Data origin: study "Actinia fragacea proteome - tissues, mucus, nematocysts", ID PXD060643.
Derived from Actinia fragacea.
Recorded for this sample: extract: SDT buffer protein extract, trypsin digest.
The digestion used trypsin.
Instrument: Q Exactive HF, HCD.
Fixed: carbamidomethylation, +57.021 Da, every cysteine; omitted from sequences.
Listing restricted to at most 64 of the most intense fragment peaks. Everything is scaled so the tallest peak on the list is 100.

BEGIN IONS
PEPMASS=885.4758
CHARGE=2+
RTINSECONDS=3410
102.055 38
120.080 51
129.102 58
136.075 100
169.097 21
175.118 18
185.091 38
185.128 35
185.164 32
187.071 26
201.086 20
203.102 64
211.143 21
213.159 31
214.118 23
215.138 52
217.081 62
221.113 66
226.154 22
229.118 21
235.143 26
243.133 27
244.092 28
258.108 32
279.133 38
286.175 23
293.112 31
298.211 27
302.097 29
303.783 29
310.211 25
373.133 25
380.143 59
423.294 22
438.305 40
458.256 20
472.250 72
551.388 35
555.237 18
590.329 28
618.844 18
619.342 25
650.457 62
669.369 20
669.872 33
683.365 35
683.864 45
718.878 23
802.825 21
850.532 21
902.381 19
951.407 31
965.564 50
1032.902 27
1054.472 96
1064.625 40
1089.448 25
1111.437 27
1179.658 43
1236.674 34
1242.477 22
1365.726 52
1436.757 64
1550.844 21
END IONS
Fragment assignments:
221.113,y2 +TT
226.154,b2 +KP
438.305,b4 +LV
551.388,b5 +I
650.457,b6 +V
850.532,b8 +AE
965.564,b9 +D
1064.625,b10 +V
1179.658,b11 +D
590.329,b11^2+
1236.674,b12 +G
618.844,b12^2+
1365.726,b13 +E
683.365,b13^2+
1436.757,b14 +A
718.878,b14^2+
102.055,y1-H2O
203.102,y2-H2O
258.108,int GEA
286.175,int ALT
302.097,int DGE
310.211,int PLV
373.133,int DGEA
423.294,int PLVI
619.342,b12^2+ M+1
683.864,b13^2+ M+1
Candidate peptides:
#1 KPLVIVAEDVDGEALTT | 99%
Modified residues: none | Molecular formula: C78H132N18O28 | Bond coverage: 12 of 16 | From protein: 60 kDa heat shock protein, mitochondrial-like (LOC116296731, A0A6P8HZE9) | Residues: 278-294 | Order not shown by the fragments: K1-P2, L3-V4, A7-E8